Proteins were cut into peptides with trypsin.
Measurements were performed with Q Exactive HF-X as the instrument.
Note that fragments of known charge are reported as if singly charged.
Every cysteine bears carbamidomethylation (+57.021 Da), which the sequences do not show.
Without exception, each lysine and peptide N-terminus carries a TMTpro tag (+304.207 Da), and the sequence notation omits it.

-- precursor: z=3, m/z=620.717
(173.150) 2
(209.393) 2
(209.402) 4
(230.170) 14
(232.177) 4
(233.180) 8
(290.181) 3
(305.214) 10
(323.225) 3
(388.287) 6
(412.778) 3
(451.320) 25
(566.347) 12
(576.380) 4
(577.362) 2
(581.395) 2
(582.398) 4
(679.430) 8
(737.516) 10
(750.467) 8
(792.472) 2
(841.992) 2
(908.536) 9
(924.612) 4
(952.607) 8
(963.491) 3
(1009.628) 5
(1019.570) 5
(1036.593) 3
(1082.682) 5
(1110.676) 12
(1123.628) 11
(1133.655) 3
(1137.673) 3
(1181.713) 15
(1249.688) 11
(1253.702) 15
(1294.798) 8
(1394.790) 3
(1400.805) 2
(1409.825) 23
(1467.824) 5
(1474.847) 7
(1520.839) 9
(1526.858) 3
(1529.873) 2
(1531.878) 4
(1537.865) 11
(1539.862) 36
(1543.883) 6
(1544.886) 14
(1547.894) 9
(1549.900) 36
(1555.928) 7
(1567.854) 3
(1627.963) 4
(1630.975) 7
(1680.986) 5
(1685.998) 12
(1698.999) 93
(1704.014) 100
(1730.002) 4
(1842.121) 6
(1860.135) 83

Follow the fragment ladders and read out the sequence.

With m/z 620.717 and charge 3+, the precursor has a neutral mass of 1859.129 Da.

From a start of water plus a proton (19.018), the y ions read from the C-terminal end:
y1 451.320: +432.302 = K(+304.21)
y2 566.347: +115.027 = D
y3 679.430: +113.083 = L/I
y4 750.467: +71.037 = A
y6 908.536: +158.069 = a gap (could be A + S, or G + T, in either order)
y7 1036.593: +128.057 = Q
y8 1123.628: +87.035 = S
The last y ion falls 736.51 short of MH+, which corresponds to K(+304.21) with the terminal +304.21

b series read N-terminus first; origin at a proton (1.007):
b1 737.516: +736.509 = K(+304.21) with the terminal +304.21
b3 952.607: +215.091 = a gap (could be N + T, or Q + S, in either order)
b4 1009.628: +57.021 = G
b5 1110.676: +101.048 = T
b6 1181.713: +71.037 = A
b7 1294.798: +113.085 = L/I
b8 1409.825: +115.027 = D
From the final b ion to the full peptide (MH+, water subtracted): 432.30 = K(+304.21)

Match: KSQGTALDK, calculated mass 1859.130 Da. Caveat: nothing in these steps tells L from I.

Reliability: 99%
Ion assignments: whole tag = 305.214, b2++ = 412.778, y1 = 451.320, y2 = 566.347, y3 = 679.430, b1 = 737.516, y4 = 750.467, y6 = 908.536, a3 = 924.612, b3 = 952.607, b4 = 1009.628, y7-NH3 = 1019.570, y7 = 1036.593, a5 = 1082.682, b5 = 1110.676, y8 = 1123.628, b6 = 1181.713, b7 = 1294.798, b8 = 1409.825, precursor = 1860.135